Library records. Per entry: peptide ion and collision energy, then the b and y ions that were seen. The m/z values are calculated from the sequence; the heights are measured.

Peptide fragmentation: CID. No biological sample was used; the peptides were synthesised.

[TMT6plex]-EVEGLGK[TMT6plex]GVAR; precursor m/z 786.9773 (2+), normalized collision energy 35
m/z:246.156 | i:100 | id:y2
m/z:345.224 | i:200 | id:y3
m/z:359.213 | i:7002 | id:b1
m/z:402.246 | i:800 | id:y4
m/z:408.766 | i:200 | id:y6^2
m/z:458.281 | i:2600 | id:b2
m/z:465.308 | i:200 | id:y7^2
m/z:493.819 | i:5698 | id:y8^2
m/z:558.340 | i:600 | id:y9^2
m/z:586.358 | i:1899 | id:b7^2
m/z:587.324 | i:6802 | id:b3
m/z:607.875 | i:10000 | id:y10^2
m/z:614.869 | i:1500 | id:b8^2
m/z:644.345 | i:1801 | id:b4
m/z:664.403 | i:3301 | id:b9^2
m/z:699.922 | i:8301 | id:b10^2
m/z:757.429 | i:8198 | id:b5
m/z:759.504 | i:1100 | id:y5
m/z:814.451 | i:1000 | id:b6
m/z:816.525 | i:2900 | id:y6
m/z:929.609 | i:900 | id:y7
m/z:986.631 | i:9399 | id:y8
m/z:1115.673 | i:3301 | id:y9
m/z:1171.709 | i:1200 | id:b7
m/z:1214.742 | i:5000 | id:y10
m/z:1228.730 | i:500 | id:b8
m/z:1327.799 | i:1000 | id:b9
m/z:1398.836 | i:6602 | id:b10

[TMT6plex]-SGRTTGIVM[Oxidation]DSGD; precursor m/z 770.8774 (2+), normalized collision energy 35
m/z:451.766 | i:170 | id:b7^2
m/z:501.301 | i:339 | id:b8^2
m/z:540.161 | i:170 | id:y5
m/z:574.818 | i:508 | id:b9^2
m/z:584.269 | i:678 | id:y11^2
m/z:632.332 | i:10000 | id:b10^2
m/z:639.229 | i:339 | id:y6
m/z:675.848 | i:339 | id:b11^2
m/z:704.359 | i:847 | id:b12^2
m/z:732.420 | i:170 | id:b5
m/z:752.313 | i:847 | id:y7
m/z:902.526 | i:170 | id:b7
m/z:1001.594 | i:339 | id:b8

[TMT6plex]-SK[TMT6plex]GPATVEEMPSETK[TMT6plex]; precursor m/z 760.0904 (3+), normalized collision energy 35
m/z:337.734 | i:100 | id:b2^2
m/z:376.276 | i:600 | id:y1
m/z:395.729 | i:1000 | id:y5^2
m/z:450.289 | i:500 | id:b5^2
m/z:461.249 | i:300 | id:y6^2
m/z:477.323 | i:1200 | id:y2
m/z:500.813 | i:1300 | id:b6^2
m/z:550.347 | i:1700 | id:b7^2
m/z:606.366 | i:600 | id:y3
m/z:614.869 | i:2600 | id:b8^2
m/z:674.460 | i:100 | id:b2
m/z:679.390 | i:9600 | id:b9^2
m/z:693.398 | i:1200 | id:y4
m/z:731.482 | i:1200 | id:b3
m/z:744.910 | i:6699 | id:b10^2
m/z:790.451 | i:10000 | id:y5
m/z:793.437 | i:400 | id:b11^2
m/z:828.534 | i:100 | id:b4
m/z:836.953 | i:300 | id:b12^2
m/z:899.571 | i:100 | id:b5
m/z:901.474 | i:800 | id:b13^2
m/z:921.491 | i:1400 | id:y6
m/z:951.998 | i:400 | id:b14^2
m/z:981.535 | i:100 | id:y14^2
m/z:1000.619 | i:100 | id:b6
m/z:1050.534 | i:800 | id:y7
m/z:1099.688 | i:200 | id:b7
m/z:1179.576 | i:600 | id:y8
m/z:1228.730 | i:200 | id:b8
m/z:1278.645 | i:200 | id:y9
m/z:1357.773 | i:300 | id:b9
m/z:1379.693 | i:100 | id:y10
m/z:1488.813 | i:700 | id:b10

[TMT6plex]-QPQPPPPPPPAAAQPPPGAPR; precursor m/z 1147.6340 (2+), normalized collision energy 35
m/z:358.229 | i:2000 | id:b1
m/z:455.282 | i:300 | id:b2
m/z:497.283 | i:200 | id:y5
m/z:565.309 | i:400 | id:y12^2
m/z:583.340 | i:5898 | id:b3
m/z:594.336 | i:400 | id:y6
m/z:613.836 | i:1700 | id:y13^2
m/z:662.362 | i:4500 | id:y14^2
m/z:680.393 | i:1000 | id:b4
m/z:691.389 | i:3401 | id:y7
m/z:710.888 | i:2900 | id:y15^2
m/z:759.415 | i:10000 | id:y16^2
m/z:777.446 | i:700 | id:b5
m/z:807.941 | i:700 | id:y17^2
m/z:819.447 | i:400 | id:y8
m/z:856.468 | i:9102 | id:y18^2
m/z:874.498 | i:300 | id:b6
m/z:890.484 | i:400 | id:y9
m/z:961.521 | i:200 | id:y10
m/z:969.023 | i:700 | id:y20^2
m/z:971.551 | i:300 | id:b7
m/z:1032.558 | i:200 | id:y11
m/z:1068.604 | i:200 | id:b8
m/z:1129.611 | i:2000 | id:y12
m/z:1226.664 | i:700 | id:y13
m/z:1323.717 | i:1300 | id:y14
m/z:1404.784 | i:100 | id:b12
m/z:1420.770 | i:1801 | id:y15
m/z:1475.821 | i:300 | id:b13
m/z:1517.822 | i:2400 | id:y16
m/z:1603.879 | i:1500 | id:b14
m/z:1614.875 | i:3301 | id:y17
m/z:1711.928 | i:8501 | id:y18
m/z:1839.986 | i:100 | id:y19
m/z:1937.039 | i:3401 | id:y20

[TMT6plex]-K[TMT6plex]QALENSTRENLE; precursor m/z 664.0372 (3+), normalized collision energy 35
m/z:261.145 | i:270 | id:y2
m/z:294.218 | i:1081 | id:b1^2
m/z:358.247 | i:2702 | id:b2^2
m/z:381.193 | i:405 | id:y6^2
m/z:393.766 | i:4458 | id:b3^2
m/z:450.308 | i:3783 | id:b4^2
m/z:481.731 | i:135 | id:y8^2
m/z:504.230 | i:135 | id:y4
m/z:514.829 | i:6081 | id:b5^2
m/z:571.850 | i:5403 | id:b6^2
m/z:587.428 | i:946 | id:b1
m/z:602.794 | i:270 | id:y10^2
m/z:615.366 | i:10000 | id:b7^2
m/z:638.312 | i:270 | id:y11^2
m/z:702.342 | i:270 | id:y12^2
m/z:715.487 | i:405 | id:b2
m/z:743.941 | i:675 | id:b9^2
m/z:761.379 | i:946 | id:y6
m/z:786.524 | i:946 | id:b3
m/z:808.462 | i:811 | id:b10^2
m/z:848.411 | i:2162 | id:y7
m/z:865.484 | i:3919 | id:b11^2
m/z:899.608 | i:811 | id:b4
m/z:922.026 | i:1351 | id:b12^2
m/z:962.454 | i:2568 | id:y8
m/z:1028.651 | i:270 | id:b5
m/z:1091.496 | i:1891 | id:y9
m/z:1142.693 | i:135 | id:b6
m/z:1204.580 | i:1081 | id:y10
m/z:1275.618 | i:541 | id:y11
m/z:1403.676 | i:270 | id:y12